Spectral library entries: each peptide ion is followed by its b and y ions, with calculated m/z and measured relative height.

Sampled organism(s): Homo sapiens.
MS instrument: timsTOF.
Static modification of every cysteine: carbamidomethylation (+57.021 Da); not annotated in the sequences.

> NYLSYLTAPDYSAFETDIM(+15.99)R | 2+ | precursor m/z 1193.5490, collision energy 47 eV
391.198	70 = b3
478.230	100 = b4
550.265	45 = y4
641.293	44 = b5
651.313	75 = y5
754.377	72 = b6
855.425	66 = b7
926.462	78 = b8
927.424	36 = y7
1085.493	78 = y9
1388.637	55 = b12
1460.636	20 = y12
1531.673	56 = y13

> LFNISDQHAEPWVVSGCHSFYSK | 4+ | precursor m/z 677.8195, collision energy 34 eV
234.145	36 = y2
261.160	34 = b2
316.158	44 = y5++
375.203	55 = b3
397.208	18 = y3
488.287	24 = b4
493.213	31 = y8++
536.729	50 = y9++
544.277	38 = y4
575.319	21 = b5
578.275	24 = b10++
586.264	31 = y10++
626.801	45 = b11++
631.309	33 = y5
635.798	30 = y11++
690.346	22 = b6
768.367	37 = y6
769.375	45 = b13++
777.364	100 = y13++
841.885	48 = y14++
862.426	57 = b15++
877.404	41 = y15++
928.398	22 = y7
945.933	47 = y16++
955.463	18 = b8
970.952	39 = b17++
985.420	22 = y8
1039.481	15 = b18++
1072.452	53 = y9
1110.992	86 = y19++
1155.543	28 = b10
1156.531	16 = b20++
1167.534	34 = y20++
1171.520	82 = y10
1252.596	41 = b11
1270.589	26 = y11
1281.579	16 = b22++

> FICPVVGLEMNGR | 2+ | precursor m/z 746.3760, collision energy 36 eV
261.160	79 = b2
346.183	39 = y3
421.190	64 = b3
477.224	23 = y4
606.266	40 = y5
617.312	28 = b5
716.380	45 = b6
719.350	19 = y6
773.401	60 = b7
776.372	100 = y7
875.440	16 = y8
974.509	20 = y9
1071.562	50 = y10
1231.592	12 = y11
1344.676	19 = y12

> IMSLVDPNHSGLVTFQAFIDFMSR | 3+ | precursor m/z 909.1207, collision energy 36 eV
245.132	38 = b2
458.223	58 = y7++
493.742	23 = y8++
544.316	33 = b5
659.343	40 = b6
682.356	77 = b13++
768.371	65 = y6
870.439	100 = b8
870.443	73 = b16++
915.439	43 = y7
928.462	43 = y16++
979.496	21 = b18++
986.476	45 = y8
1007.498	71 = b9
1091.523	72 = y19++
1094.530	92 = b10
1141.057	33 = y20++
1232.606	60 = b22++
1363.704	44 = b13

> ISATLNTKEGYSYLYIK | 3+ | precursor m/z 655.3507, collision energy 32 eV
272.160	30 = b3
373.208	100 = b4
486.292	10 = b5
739.880	24 = y12++
771.396	22 = b14++
796.422	17 = y13++
846.946	75 = y14++
852.928	44 = b15++
882.464	44 = y15++